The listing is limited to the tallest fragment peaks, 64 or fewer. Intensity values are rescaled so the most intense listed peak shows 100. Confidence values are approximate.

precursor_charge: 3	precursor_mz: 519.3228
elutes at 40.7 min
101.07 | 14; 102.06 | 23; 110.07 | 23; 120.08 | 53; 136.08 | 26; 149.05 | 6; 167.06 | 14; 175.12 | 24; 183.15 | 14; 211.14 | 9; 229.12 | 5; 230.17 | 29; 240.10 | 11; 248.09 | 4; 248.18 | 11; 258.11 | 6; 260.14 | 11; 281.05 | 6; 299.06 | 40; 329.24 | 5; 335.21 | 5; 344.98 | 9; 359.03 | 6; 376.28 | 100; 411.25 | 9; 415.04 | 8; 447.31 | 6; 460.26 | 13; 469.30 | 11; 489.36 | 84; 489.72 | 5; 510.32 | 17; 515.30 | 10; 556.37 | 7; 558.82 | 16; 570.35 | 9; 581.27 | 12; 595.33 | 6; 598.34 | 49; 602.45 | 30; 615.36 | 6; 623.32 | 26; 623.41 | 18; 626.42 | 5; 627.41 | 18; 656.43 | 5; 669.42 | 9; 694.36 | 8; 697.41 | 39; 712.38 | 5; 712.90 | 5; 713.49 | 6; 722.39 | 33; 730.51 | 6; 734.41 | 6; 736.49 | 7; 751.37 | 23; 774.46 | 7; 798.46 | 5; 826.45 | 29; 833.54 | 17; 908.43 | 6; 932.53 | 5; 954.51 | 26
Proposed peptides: {"(tmt)-EPAGLEQILK(tmt)": "95%"}
Elemental formula: C65[13C]8H124N14[15N]2O20; Mass error: +5.1 ppm; Share of listed intensity explained: 37%; Backbone bonds with an ion: 5 of 9; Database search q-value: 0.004
Peak identities: immonium Q at 101.07; immonium E at 102.06; cleaved tag at 230.17; y(1) at 376.28; y(2) at 489.36; y(3) at 602.45; a(5) at 669.42; b(5) at 697.41; y(4) at 730.51; a(6) at 798.46; b(6) at 826.45; b(7) at 954.51

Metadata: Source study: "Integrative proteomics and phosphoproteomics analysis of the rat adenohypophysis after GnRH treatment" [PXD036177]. In terms of species, the sample is from Rattus norvegicus. Sample conditions: material: adenohypophysis; multiplexed conditions: negative control and GnRH (gonadorelin) treated. Digestion protease: trypsin. Recorded with HCD fragmentation (instrument: Q Exactive HF).